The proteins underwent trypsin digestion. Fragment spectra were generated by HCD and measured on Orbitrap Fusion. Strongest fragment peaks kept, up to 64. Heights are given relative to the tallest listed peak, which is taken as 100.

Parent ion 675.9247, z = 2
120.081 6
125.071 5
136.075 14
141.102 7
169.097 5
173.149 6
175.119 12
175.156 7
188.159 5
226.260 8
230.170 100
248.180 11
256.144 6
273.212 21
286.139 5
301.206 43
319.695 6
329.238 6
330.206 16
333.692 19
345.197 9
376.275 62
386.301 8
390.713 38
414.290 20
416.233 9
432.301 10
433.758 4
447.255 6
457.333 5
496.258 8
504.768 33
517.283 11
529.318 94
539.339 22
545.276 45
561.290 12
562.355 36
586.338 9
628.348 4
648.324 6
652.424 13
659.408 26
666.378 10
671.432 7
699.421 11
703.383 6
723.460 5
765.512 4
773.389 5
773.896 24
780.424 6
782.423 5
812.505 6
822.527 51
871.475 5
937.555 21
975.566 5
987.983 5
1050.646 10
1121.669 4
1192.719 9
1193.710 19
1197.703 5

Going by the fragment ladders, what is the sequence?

Given a precursor m/z of 675.9247 and a charge of 2+, the neutral mass equals 1349.835 Da.

Start at 19.018 (water plus a proton) and follow the y series from the C-terminus:
y1 376.275: +357.257 = K(+229.16)
y2 539.339: +163.064 = Y
y3 652.424: +113.085 = L/I
y4 765.512: +113.088 = L/I
y5 822.527: +57.015 = G
y6 937.555: +115.028 = a gap consistent with D
y7 1050.646: +113.091 = L/I
Going from the last y ion to the whole peptide (MH+): 300.20 = A with the terminal +229.16

The b series is read from the N-terminus and starts from a proton (1.007):
b1 301.206: +300.199 = A with the terminal +229.16
b2 414.290: +113.084 = L/I
b3 529.318: +115.028 = a gap consistent with D
b4 586.338: +57.020 = G
b5 699.421: +113.083 = L/I
b6 812.505: +113.084 = L/I
b7 975.566: +163.061 = Y
Delta mass, final b ion to full peptide (MH+ minus water): 357.27 = K(+229.16)

The steps fix [TMT6plex]-AL[gap 115.028]GLLYK[TMT6plex], where a mass stands for residues that they leave open. L stands for leucine or isoleucine, which have the same mass.

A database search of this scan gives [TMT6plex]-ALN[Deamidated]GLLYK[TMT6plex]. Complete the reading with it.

N[Deamidated] accounts for the 115.028 gap (calc. 115.027).
The whole peptide comes to 1349.832 Da, against 1349.835 measured.

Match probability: 99%
Identified fragments: Imm-Y at 136.075; whole tag at 230.170; a1 at 273.212; int(LN[Deamidated]G) at 286.139; b1 at 301.206; y1 at 376.275; a2 at 386.301; b2 at 414.290; b3 at 529.318; y2 at 539.339; b4 at 586.338; y3 at 652.424; a5 at 671.432; b5 at 699.421; y4 at 765.512; b6 at 812.505; y5 at 822.527; y6 at 937.555; b7 at 975.566; y7 at 1050.646